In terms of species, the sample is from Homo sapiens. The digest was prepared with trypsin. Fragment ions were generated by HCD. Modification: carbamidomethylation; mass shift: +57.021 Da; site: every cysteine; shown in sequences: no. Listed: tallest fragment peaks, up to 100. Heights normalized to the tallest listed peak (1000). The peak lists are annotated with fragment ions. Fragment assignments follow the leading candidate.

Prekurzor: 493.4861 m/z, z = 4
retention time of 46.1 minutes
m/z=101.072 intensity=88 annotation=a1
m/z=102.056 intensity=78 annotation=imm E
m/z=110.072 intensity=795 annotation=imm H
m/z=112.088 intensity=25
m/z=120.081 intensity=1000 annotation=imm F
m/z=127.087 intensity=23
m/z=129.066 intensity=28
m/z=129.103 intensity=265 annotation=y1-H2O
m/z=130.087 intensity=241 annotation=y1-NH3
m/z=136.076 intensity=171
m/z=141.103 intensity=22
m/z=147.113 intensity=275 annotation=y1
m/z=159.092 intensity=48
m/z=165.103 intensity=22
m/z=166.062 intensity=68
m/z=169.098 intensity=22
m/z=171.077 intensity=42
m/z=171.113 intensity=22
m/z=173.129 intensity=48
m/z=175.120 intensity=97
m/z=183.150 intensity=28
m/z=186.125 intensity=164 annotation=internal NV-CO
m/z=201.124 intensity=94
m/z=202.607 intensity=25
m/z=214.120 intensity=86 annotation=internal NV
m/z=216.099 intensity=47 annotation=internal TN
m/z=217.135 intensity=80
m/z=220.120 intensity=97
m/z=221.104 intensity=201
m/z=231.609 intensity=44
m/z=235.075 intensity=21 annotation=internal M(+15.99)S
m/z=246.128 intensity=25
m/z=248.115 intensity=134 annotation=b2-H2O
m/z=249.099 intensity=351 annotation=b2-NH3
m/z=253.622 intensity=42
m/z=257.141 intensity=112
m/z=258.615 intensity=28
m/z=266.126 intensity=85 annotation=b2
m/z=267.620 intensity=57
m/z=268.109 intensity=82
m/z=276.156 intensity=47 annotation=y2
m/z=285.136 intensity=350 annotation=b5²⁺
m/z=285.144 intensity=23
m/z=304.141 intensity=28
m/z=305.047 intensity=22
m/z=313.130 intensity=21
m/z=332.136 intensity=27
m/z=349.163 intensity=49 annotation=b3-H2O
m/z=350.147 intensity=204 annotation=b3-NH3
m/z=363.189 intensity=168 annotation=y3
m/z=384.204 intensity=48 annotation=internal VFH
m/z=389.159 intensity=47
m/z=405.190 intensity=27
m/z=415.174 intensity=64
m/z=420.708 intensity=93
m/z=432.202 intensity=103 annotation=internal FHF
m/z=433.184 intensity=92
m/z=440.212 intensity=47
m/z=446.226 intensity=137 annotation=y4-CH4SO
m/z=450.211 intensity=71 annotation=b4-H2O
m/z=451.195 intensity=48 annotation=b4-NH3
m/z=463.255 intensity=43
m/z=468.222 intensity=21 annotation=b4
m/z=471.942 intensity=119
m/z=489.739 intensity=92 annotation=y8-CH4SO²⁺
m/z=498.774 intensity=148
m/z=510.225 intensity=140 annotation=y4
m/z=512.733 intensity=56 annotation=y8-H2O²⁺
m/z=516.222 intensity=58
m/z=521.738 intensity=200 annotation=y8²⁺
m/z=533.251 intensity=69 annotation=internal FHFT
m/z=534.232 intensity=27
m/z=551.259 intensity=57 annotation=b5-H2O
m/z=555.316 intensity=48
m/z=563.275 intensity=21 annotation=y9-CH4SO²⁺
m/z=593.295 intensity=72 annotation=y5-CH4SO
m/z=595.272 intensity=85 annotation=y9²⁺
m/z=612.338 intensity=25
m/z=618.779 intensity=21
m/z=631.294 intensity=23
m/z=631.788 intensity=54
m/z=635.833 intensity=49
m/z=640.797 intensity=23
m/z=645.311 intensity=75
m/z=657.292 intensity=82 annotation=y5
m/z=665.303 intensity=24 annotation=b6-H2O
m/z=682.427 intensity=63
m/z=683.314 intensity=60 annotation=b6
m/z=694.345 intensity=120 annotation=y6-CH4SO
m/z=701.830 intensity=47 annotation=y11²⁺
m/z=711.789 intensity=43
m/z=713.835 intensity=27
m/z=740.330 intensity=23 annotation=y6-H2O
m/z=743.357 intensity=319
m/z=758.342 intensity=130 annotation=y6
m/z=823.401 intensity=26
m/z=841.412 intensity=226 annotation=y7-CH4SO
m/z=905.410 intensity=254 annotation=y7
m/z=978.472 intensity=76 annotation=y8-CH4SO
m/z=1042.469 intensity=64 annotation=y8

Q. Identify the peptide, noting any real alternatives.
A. QHTTTNVFHFTFM(+15.99)SEK
Probability correct: 99%

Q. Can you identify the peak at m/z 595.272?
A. At m/z 595.272 the ion is y9²⁺, which denotes the last 9 residues (FHFTFMSEK), charge 2+.

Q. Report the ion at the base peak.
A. That's imm F at m/z 120.081, in other words the immonium ion of phenylalanine.

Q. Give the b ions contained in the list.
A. b2, b4, b5 and b6.

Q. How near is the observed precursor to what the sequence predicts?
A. theoretical_mz=493.4821; error=+8.1 ppm.